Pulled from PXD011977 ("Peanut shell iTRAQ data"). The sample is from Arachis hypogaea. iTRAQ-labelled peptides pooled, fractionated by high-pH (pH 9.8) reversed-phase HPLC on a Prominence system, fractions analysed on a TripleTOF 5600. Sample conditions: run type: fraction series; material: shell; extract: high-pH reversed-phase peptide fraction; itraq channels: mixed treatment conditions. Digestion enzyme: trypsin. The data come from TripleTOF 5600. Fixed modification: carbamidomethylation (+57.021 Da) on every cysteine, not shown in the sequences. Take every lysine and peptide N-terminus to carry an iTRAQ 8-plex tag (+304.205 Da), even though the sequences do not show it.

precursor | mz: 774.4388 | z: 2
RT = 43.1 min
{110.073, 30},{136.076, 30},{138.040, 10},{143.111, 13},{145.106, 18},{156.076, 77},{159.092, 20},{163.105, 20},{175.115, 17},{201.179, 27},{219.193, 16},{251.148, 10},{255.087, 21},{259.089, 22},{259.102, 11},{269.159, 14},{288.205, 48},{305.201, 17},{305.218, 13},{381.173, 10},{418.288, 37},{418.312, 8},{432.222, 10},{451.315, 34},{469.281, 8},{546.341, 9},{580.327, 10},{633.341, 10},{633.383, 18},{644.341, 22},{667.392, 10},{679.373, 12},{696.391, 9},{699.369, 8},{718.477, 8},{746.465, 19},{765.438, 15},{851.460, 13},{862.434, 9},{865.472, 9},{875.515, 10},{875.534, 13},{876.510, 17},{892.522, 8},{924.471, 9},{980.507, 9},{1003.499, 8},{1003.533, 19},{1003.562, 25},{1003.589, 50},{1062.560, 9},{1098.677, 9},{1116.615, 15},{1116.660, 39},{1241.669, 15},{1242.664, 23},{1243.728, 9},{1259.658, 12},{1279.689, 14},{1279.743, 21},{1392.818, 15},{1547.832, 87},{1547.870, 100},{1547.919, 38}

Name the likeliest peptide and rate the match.
IQSLEQIYLH (confident, 99%)

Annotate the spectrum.
110.073 -> H immonium, 136.076 -> Y immonium, 156.076 -> y1, 251.148 -> y2-H2O, 269.159 -> y2, 418.288 -> b1, 432.222 -> y3, 633.383 -> b3, 718.477 -> a4, 746.465 -> b4, 765.438 -> precursor-H2O++, 875.515 -> b5, 1003.562 -> b6, 1116.660 -> b7, 1279.689 -> b8, 1392.818 -> b9, 1547.870 -> precursor

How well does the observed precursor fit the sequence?
Theory gives m/z 774.4404; the error is then -2.0 ppm.

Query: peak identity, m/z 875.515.
The peak at m/z 875.515 belongs to b5, i.e. the first 5 residues (IQSLE), charge 1+.